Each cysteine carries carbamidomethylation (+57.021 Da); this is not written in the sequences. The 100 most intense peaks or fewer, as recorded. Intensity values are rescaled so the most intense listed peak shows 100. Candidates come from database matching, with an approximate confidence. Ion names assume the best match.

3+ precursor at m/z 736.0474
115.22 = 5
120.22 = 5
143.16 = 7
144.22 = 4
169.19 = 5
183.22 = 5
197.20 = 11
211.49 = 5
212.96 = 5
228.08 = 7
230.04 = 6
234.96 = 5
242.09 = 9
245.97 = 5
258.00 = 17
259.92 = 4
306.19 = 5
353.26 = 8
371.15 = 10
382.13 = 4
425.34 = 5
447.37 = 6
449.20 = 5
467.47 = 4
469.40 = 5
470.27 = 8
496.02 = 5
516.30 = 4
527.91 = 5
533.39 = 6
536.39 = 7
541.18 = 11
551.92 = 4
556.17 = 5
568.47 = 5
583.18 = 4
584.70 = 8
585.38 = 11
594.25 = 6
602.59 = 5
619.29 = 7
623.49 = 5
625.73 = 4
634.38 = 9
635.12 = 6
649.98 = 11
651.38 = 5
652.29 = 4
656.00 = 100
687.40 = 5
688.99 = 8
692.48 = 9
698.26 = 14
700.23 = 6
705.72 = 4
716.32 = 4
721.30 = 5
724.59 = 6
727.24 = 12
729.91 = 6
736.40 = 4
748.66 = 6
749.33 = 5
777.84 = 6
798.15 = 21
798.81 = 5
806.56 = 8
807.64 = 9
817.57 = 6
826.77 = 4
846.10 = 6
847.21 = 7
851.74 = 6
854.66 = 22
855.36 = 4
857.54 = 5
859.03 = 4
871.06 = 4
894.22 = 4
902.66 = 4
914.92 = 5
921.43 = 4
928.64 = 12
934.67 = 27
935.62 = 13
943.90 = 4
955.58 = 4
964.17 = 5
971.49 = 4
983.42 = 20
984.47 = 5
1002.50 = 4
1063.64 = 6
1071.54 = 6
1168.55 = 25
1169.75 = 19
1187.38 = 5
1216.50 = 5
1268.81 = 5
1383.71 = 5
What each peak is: 533.39 (y4); 1071.54 (y8); 1168.55 (y9 +P); 584.70 (y9^2); 634.38 (y10^2 +V); 748.66 (y12^2 +LD); 798.15 (y13^2 +V); 854.66 (y14^2 +I); 983.42 (y16^2 +PC); 656.00 (y16^3); 688.99 (y17^3 +V); 143.16 (b2 +AA); 242.09 (b3 +V); 115.22 (a2); 806.56 (y6 or b8-18); 934.67 (y15^2 or y7); 1169.75 (y9 M+1)
Peptide call: AAVPCIVLDVPHQWSAWTR
Confidence in the match: confident
PTMs: only the fixed ones | Molecular formula: C101H152N28O26S | Intensity explained: 38% | Bonds covered: 9 of 18 | Taxon: Methylorubrum extorquens | Neutral mass: 2205.120 Da

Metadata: The sample comes from Methylorubrum extorquens PA1. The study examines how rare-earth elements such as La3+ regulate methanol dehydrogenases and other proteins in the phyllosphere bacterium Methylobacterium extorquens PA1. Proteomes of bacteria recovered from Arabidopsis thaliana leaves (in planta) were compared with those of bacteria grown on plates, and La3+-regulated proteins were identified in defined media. Conditions of this sample: strain: PA1; material: bacterial cells. enzyme=trypsin. Acquisition: HCD on Orbitrap Fusion. Expect fragment mass errors of up to 0.5 m/z.